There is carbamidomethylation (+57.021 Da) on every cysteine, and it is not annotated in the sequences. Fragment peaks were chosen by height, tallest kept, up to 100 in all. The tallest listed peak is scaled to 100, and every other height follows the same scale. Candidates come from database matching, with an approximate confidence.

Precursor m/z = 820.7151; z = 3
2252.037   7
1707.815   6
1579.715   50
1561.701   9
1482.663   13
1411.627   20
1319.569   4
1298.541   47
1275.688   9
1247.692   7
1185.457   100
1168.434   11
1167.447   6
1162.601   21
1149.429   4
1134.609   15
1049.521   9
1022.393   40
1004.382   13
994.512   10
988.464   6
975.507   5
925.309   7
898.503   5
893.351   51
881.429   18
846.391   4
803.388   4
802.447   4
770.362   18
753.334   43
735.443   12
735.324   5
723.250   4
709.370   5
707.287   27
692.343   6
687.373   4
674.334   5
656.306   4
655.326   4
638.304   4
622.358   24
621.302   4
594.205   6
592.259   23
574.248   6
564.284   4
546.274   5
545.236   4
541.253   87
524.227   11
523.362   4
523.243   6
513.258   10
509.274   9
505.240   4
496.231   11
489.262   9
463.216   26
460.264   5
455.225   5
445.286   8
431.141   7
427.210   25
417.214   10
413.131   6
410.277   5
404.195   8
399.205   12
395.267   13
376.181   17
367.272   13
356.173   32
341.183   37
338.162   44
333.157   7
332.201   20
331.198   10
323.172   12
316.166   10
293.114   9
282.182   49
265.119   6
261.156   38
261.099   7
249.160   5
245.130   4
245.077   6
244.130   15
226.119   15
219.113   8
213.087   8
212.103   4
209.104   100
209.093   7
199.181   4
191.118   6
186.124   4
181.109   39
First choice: HAFANPDKPALIYEADDESDNK (prob. 99%)
Formula: C107H158N28O39
Calculated monoisotopic mass: 2459.1241 Da
Precursor error: -0.3 ppm
Explained intensity: 80%
Bond coverage: 18 of 21
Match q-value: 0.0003
From protein: Acetyl-coenzyme A synthetase 2 (ACS2, P52910)
Residues: 100-121
Protein's organism: Saccharomyces cerevisiae
Measured neutral mass: 2459.123 Da
Order not shown by the fragments: H1-A2, A15-D16, N21-K22
Ions assigned: 181.109 is a2; 191.118 is int AF-CO; 209.104 is b2; 212.103 is int NP; 213.087 is int PD; 219.113 is int AF; 244.130 is y2-NH3; 245.077 is int DE; 261.156 is y2; 265.119 is int YE-CO; 282.182 is int PAL; 293.114 is int YE; 333.157 is int FAN; 338.162 is b3-H2O; 341.183 is int PDK; 356.173 is b3; 376.181 is y3; 395.267 is int PALI; 404.195 is int AFAN; 410.277 is int KPAL; 427.210 is b4; 431.141 is int EADD; 455.225 is int NPDK; 463.216 is y4; 509.274 is int PDKPA; 513.258 is a5; 523.243 is b5-H2O; 524.227 is b5-NH3; 541.253 is b5; 574.248 is y5-H2O; 592.259 is y5; 622.358 is int PDKPAL; 638.304 is b6; 687.373 is int PALIYE; 707.287 is y6; 735.324 is b7-H2O; 753.334 is b7; 881.429 is b8; 893.351 is y8; 1004.382 is y9-H2O; 1022.393 is y9; 1049.521 is b10; 1134.609 is a11; 1162.601 is b11; 1167.447 is y10-H2O; 1168.434 is y10-NH3; 1185.457 is y10; 1247.692 is a12; 1275.688 is b12; 1298.541 is y11; 1411.627 is y12; 1482.663 is y13; 1561.701 is y14-H2O; 1579.715 is y14; 1707.815 is y15; 2252.037 is y20

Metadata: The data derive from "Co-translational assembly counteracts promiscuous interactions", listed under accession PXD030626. The biological source of the sample is Saccharomyces cerevisiae. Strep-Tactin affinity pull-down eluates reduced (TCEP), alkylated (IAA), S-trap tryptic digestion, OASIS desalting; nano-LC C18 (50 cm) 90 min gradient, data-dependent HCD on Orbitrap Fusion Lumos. Experimental condition: material: affinity pull-down eluate. enzyme=trypsin. For these measurements the instrument was Orbitrap Fusion Lumos. Charge deconvolution was applied to those fragments whose charge was readable.